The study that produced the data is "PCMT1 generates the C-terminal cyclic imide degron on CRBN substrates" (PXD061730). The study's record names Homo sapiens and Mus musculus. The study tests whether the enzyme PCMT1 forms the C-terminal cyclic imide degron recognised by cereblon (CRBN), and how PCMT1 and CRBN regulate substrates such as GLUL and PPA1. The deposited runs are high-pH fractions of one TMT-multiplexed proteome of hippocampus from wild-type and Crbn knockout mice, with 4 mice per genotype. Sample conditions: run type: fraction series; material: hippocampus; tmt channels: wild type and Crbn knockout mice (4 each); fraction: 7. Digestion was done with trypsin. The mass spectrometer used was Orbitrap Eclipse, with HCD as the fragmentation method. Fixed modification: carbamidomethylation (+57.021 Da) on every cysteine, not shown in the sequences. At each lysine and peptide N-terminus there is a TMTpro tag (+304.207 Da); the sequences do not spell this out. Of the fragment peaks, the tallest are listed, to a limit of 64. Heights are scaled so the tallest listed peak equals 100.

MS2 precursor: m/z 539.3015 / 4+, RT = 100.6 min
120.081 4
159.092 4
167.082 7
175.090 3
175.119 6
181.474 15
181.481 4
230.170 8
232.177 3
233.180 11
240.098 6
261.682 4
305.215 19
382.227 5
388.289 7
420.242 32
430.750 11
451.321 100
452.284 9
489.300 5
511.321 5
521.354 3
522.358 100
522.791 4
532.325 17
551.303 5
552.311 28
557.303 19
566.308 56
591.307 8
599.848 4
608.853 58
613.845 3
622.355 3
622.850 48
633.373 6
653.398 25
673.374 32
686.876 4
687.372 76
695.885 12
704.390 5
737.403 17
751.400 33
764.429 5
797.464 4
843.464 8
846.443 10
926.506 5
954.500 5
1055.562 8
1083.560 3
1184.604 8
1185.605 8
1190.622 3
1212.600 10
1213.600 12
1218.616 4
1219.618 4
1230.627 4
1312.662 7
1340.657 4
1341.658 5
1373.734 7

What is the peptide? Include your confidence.
DNGIRPSSLEQMAK [99%]

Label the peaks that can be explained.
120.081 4 none
159.092 4 none
167.082 7 none
175.090 3 none
175.119 6 none
181.474 15 none
181.481 4 none
230.170 8 none
232.177 3 none
233.180 11 none
240.098 6 none
261.682 4 y2++
305.215 19 tag ion
382.227 5 none
388.289 7 none
420.242 32 b1
430.750 11 b5++
451.321 100 y1
452.284 9 none
489.300 5 none
511.321 5 none
521.354 3 none
522.358 100 y2
522.791 4 b7++
532.325 17 none
551.303 5 none
552.311 28 none
557.303 19 b8-H2O++
566.308 56 b8++
591.307 8 b3
599.848 4 none
608.853 58 none
613.845 3 b9-H2O++
622.355 3 none
622.850 48 b9++
633.373 6 none
653.398 25 y3
673.374 32 none
686.876 4 none
687.372 76 b10++
695.885 12 none
704.390 5 b4
737.403 17 none
751.400 33 b11++
764.429 5 y4-NH3
797.464 4 none
843.464 8 b5-NH3
846.443 10 none
926.506 5 none
954.500 5 none
1055.562 8 none
1083.560 3 none
1184.604 8 none
1185.605 8 none
1190.622 3 none
1212.600 10 none
1213.600 12 none
1218.616 4 none
1219.618 4 none
1230.627 4 none
1312.662 7 none
1340.657 4 none
1341.658 5 none
1373.734 7 b10